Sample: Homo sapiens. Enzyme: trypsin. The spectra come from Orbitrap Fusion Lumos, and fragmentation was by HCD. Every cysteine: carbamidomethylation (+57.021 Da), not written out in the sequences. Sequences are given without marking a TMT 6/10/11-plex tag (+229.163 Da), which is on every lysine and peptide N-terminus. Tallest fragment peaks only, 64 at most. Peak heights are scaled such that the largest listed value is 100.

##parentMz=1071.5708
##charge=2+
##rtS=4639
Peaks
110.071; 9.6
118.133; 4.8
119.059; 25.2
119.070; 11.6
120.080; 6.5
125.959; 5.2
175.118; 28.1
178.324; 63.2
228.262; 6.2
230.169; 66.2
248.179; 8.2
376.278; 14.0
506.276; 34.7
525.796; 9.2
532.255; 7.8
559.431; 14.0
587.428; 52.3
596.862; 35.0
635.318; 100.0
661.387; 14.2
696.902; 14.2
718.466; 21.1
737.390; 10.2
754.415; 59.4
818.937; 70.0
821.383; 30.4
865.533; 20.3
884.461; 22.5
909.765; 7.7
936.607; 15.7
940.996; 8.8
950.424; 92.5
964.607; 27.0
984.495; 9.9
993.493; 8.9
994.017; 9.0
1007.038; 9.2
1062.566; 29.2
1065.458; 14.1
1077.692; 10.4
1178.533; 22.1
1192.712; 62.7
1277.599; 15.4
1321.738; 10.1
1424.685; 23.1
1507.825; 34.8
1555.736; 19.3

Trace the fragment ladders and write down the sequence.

Precursor (2+) at m/z 1071.5708: neutral mass 2141.127 Da.

y series, read from the C-terminus, beginning at water plus a proton (19.018):
y1 175.118: +156.100 = R
y? 506.276: +331.158 = a gap that this step does not resolve
y? 635.318: +129.042 = E
y? 821.383: +186.065 = a mass that would fit W, or A + D, or E + G
y? 950.424: +129.041 = E
y? 1065.458: +115.034 = D
y? 1178.533: +113.075 = L/I
y? 1277.599: +99.066 = V
y? 1424.685: +147.086 = F
y? 1555.736: +131.051 = M
Remaining mass between the last y ion and MH+: 586.40 = K(+229.16) with the terminal +229.16

The b series is read from the N-terminus and starts from a proton (1.007):
b1 587.428: +586.421 = K(+229.16) with the terminal +229.16
b2 718.466: +131.038 = M
b3 865.533: +147.067 = F
b4 964.607: +99.074 = V
b5 1077.692: +113.085 = L/I
b6 1192.712: +115.020 = D
b7 1321.738: +129.026 = E

Putting the steps together: KMFVLDE[186.065 Da]E[331.158 Da]R. This is not a full sequence. Read L as L or I.

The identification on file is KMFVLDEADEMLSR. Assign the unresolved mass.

186.065: AD, 186.064 by calculation
331.158: MLS, 331.157 by calculation
The whole peptide comes to 2141.127 Da, against 2141.127 measured.

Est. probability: 0.99
Annotation: y1 at 175.118; y4 at 506.276; y5 at 635.318; y7 at 821.383; y8 at 950.424; y9 at 1065.458; y10 at 1178.533; y11 at 1277.599; y12 at 1424.685; y13 at 1555.736; b1 at 587.428; b2 at 718.466; b3 at 865.533; b4 at 964.607; b5 at 1077.692; b6 at 1192.712; b7 at 1321.738; b7^2 at 661.387; b8^2 at 696.902; b9 at 1507.825; b9^2 at 754.415; b10^2 at 818.937; b11^2 at 884.461; b12^2 at 940.996; b13^2 at 984.495; a1 at 559.431; a4 at 936.607; parent-H2O^2 at 1062.566; imm. F at 120.080; whole tag at 230.169